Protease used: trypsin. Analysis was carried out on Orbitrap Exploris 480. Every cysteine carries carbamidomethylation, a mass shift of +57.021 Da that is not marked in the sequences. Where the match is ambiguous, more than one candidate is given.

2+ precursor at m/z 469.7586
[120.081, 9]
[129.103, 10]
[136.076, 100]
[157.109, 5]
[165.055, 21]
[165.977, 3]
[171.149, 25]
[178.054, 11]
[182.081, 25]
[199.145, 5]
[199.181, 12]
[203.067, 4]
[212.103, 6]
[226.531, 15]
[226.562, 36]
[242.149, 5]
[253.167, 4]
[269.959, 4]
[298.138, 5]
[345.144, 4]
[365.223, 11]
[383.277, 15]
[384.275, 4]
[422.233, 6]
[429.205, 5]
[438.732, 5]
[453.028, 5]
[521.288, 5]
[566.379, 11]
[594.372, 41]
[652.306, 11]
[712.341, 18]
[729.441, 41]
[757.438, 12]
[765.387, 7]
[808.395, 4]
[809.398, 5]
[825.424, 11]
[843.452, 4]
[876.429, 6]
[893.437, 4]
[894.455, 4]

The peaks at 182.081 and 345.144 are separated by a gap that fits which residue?
For a gap of 163.063, the match is tyrosine (Y), with residue mass 163.063.

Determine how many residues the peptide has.
The peptide is 7 residues long.

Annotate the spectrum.
m/z 136.076: imm Y
m/z 182.081: y1
m/z 199.181: a2
m/z 212.103: internal PN
m/z 345.144: y2
m/z 383.277: b3
m/z 566.379: a5
m/z 594.372: b5
m/z 712.341: y5
m/z 729.441: a6
m/z 757.438: b6
m/z 808.395: y6-NH3
m/z 825.424: y6

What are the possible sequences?
1. LLRPNYY	firm

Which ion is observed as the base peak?
m/z 136.076 is imm Y: the immonium ion of tyrosine.

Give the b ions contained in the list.
b3, b5 and b6.

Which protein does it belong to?
O-acetylhomoserine ami (FOMPIDRAFT_1130593, S8DSV9, Fomitopsis schrenkii), residues 339 to 345.

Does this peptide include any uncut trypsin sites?
None present.